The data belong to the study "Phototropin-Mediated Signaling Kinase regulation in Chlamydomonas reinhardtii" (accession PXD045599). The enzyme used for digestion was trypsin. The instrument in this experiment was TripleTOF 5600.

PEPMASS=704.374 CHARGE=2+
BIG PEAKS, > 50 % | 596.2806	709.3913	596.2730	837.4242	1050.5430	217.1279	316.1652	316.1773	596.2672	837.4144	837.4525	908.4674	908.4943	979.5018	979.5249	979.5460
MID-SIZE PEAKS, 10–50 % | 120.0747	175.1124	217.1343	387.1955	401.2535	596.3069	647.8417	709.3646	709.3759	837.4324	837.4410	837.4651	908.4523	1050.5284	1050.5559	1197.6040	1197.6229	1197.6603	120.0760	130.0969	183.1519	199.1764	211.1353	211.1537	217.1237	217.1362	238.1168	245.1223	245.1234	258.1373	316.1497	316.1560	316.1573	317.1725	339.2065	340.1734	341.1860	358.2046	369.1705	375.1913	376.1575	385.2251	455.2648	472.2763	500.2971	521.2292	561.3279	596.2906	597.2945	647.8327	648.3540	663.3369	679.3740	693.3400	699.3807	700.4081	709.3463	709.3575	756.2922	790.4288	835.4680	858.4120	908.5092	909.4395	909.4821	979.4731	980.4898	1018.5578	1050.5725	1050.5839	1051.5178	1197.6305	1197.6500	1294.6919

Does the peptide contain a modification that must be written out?
No.

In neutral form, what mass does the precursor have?
Mass (neutral) 1406.733 Da, computed as (m/z − 1.00728) × 2.

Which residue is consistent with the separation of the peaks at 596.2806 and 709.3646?
For a gap of 113.0840, the match is leucine or isoleucine (L/I), with residue mass 113.0841.

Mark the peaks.
y5: 596.28
y6 +I: 709.36
y7 +Q: 837.42
y8 +A: 908.45
y9 +A: 979.50
y10 +A: 1050.53
y11 +F: 1197.60
y12^2+ +P: 647.83
b7: 699.38
a2: 183.15

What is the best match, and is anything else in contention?
LPFAAAQIGNSYR [99%]

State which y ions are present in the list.
y5, y6, y7, y8, y9, y10, y11 and y12.

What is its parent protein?
Glycine--tRNA ligase (CHLRE_05g233800v5, A0A2K3DRT1), residues 277 to 289.

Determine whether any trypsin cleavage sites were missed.
None.